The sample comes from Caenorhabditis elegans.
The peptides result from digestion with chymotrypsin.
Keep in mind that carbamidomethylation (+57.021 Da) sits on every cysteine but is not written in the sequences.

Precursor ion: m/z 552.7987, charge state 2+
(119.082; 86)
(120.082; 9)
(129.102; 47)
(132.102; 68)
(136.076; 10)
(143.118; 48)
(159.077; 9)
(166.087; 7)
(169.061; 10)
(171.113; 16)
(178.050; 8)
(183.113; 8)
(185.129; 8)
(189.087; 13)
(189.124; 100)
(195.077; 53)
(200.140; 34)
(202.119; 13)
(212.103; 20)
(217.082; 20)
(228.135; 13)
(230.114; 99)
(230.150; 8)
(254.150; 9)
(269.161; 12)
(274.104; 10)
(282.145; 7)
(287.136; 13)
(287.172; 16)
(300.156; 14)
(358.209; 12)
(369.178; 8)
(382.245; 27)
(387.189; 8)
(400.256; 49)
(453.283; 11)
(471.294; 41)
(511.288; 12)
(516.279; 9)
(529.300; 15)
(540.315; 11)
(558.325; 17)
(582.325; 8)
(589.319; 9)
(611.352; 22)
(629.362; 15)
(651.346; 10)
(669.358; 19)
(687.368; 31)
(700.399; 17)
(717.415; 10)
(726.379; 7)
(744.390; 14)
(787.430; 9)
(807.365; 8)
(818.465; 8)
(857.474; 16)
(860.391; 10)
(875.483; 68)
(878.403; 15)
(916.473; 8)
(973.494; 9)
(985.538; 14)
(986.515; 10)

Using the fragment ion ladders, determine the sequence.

Precursor neutral mass is 1103.583 Da (m/z 552.7987, charge state 2+).

y series, read from the C-terminus, beginning at water plus a proton (19.018):
y1 132.102: +113.084 = L/I
y2 189.124: +57.022 = G
y? 589.319: +400.195 = an unassigned stretch
y? 717.415: +128.096 = K
y? 818.465: +101.050 = T
y? 875.483: +57.018 = G
MH+ exceeds the last y ion by 229.11, corresponding to a gap that may be Q + T (this step gives no order)

b ladder, read from the N-terminal end, beginning with a proton (1.007):
b2 230.114: +229.107 = a gap that may be Q + T (this step gives no order)
b3 287.136: +57.022 = G
b5 516.279: +229.143 = a gap that may be K + T (this step gives no order)
b6 629.362: +113.083 = L/I
b7 700.399: +71.037 = A
b8 787.430: +87.031 = S
b9 916.473: +129.043 = E
b10 973.494: +57.021 = G
What remains between the final b ion and the whole peptide (MH+, less water)? 113.09 = L/I

Putting the steps together: [229.107 Da]GTKLASEGL. This is not a full sequence. L is written for L/I.

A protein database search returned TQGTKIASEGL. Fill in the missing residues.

TQ weighs 229.106, for the gap of 229.107.
Whole peptide: calculated 1103.582 Da, measured 1103.583.

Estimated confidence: secure
Matched peaks: 132.102 y1, 159.077 internal GT, 171.113 y2-H2O, 185.129 internal IA, 189.087 internal SE-CO, 189.124 y2, 202.119 a2, 212.103 b2-H2O, 217.082 internal SE, 230.114 b2, 230.150 internal TK, 269.161 internal GTK-H2O, 274.104 internal SEG, 287.136 b3, 287.172 internal GTK, 300.156 y3-H2O, 387.189 y4-H2O, 400.256 internal GTKI, 516.279 b5, 589.319 y6, 611.352 b6-H2O, 629.362 b6, 700.399 b7, 717.415 y7, 787.430 b8, 818.465 y8, 857.474 y9-H2O, 875.483 y9, 916.473 b9, 973.494 b10, 985.538 y10-H2O, 986.515 y10-NH3